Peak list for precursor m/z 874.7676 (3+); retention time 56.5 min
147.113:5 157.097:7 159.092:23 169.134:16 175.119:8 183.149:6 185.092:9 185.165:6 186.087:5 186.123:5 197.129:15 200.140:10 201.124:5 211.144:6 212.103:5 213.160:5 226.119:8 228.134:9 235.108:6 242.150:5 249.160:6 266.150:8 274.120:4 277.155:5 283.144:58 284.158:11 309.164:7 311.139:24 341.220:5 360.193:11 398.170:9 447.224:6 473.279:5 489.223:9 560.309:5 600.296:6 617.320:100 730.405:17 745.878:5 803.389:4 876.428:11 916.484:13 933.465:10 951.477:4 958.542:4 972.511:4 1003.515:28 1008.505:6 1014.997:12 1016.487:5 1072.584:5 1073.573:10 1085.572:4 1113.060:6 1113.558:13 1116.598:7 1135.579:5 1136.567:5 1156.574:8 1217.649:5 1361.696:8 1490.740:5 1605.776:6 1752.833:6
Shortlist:
- YFSPVYLFDEGSTISWIPC(cam)GRK | 99%
Modifications: carbamidomethylation on C19
Elemental formula: C123H176N28O34S
Matched intensity: 78%
From protein: Phosphoribulokinase, chloroplastic (At1g32060, P25697)
Measured neutral mass: 2621.281 Da
Residues whose order the peaks leave open: Y1-F2, P4-V5, G11-S12, P18-R21
Matched peaks:
147.113 5 y1
157.097 7 int SP-CO
159.092 23 immonium W
169.134 16 int PV-CO
175.119 8 ?
183.149 6 int IP-CO
185.092 9 int SP
185.165 6 ?
186.087 5 ?
186.123 5 ?
197.129 15 int PV
200.140 10 ?
201.124 5 int IS
211.144 6 int IP
212.103 5 ?
213.160 5 ?
226.119 8 ?
228.134 9 ?
235.108 6 int FS
242.150 5 ?
249.160 6 int YL-CO
266.150 8 int SPV-H2O
274.120 4 int SW
277.155 5 int YL
283.144 58 a2
284.158 11 int SPV
309.164 7 y5^2+
311.139 24 b2
341.220 5 ?
360.193 11 int PVY
398.170 9 b3
447.224 6 int SPVY
473.279 5 int PVYL
489.223 9 ?
560.309 5 ?
600.296 6 y5-NH3
617.320 100 y5
730.405 17 y6
745.878 5 y13^2+
803.389 4 y14^2+
876.428 11 ?
916.484 13 y7
933.465 10 y16^2+
951.477 4 ?
958.542 4 ?
972.511 4 ?
1003.515 28 y8
1008.505 6 ?
1014.997 12 y17^2+
1016.487 5 ?
1072.584 5 ?
1073.573 10 ?
1085.572 4 ?
1113.060 6 y19^2+
1113.558 13 y19^2+ 13C
1116.598 7 y9
1135.579 5 ?
1136.567 5 ?
1156.574 8 y20^2+
1217.649 5 y10
1361.696 8 y12
1490.740 5 y13
1605.776 6 y14
1752.833 6 y15

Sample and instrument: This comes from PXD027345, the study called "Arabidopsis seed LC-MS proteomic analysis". Source organism: Arabidopsis thaliana. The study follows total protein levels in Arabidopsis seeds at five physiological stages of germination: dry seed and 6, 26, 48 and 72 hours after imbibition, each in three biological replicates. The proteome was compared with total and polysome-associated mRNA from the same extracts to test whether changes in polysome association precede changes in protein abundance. Experimental condition: strain: Columbia-0; material: germinating seeds; genotype: wild type; extract: total protein, chloroform/methanol precipitation, tryptic digest. The enzyme used for digestion was trypsin. Acquisition details: instrument Q Exactive HF, fragmentation HCD.